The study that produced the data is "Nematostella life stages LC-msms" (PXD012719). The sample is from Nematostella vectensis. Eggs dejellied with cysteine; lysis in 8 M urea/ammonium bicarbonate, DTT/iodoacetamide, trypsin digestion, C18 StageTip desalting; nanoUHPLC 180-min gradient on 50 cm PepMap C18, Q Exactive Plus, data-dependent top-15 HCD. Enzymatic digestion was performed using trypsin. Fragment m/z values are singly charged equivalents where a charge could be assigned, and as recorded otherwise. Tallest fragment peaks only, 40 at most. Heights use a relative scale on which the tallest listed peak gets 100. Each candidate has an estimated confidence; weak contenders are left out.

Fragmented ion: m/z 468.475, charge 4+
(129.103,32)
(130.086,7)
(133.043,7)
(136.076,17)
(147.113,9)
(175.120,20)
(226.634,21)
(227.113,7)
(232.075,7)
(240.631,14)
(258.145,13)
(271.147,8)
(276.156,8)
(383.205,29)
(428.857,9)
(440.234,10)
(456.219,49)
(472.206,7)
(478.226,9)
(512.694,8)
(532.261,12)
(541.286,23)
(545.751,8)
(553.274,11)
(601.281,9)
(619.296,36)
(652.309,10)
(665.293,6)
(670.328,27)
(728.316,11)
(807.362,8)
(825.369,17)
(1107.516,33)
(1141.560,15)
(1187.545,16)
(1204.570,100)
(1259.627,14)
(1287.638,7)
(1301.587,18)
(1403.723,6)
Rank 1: SRPDPNPPREENGYSR [fairly high]
Mods: none; Monoisotopic mass: 1869.8718 Da; Share of listed intensity explained: 45%; Backbone bonds with an ion: 5 of 15; Protein's organism: Nematostella vectensis; Neutral mass: 1869.871 Da; Order not shown by the fragments: S1-D4, P8-S15
Interpreted peaks: y1 175.12, y9 1107.52, y10 1204.57, b4 456.22, b5 553.27, y9-NH3^2 545.75, y10-NH3 1187.55, y11-NH3 1301.59, b2-NH3 227.11, int(PRE) 383.21, immonium Y 136.08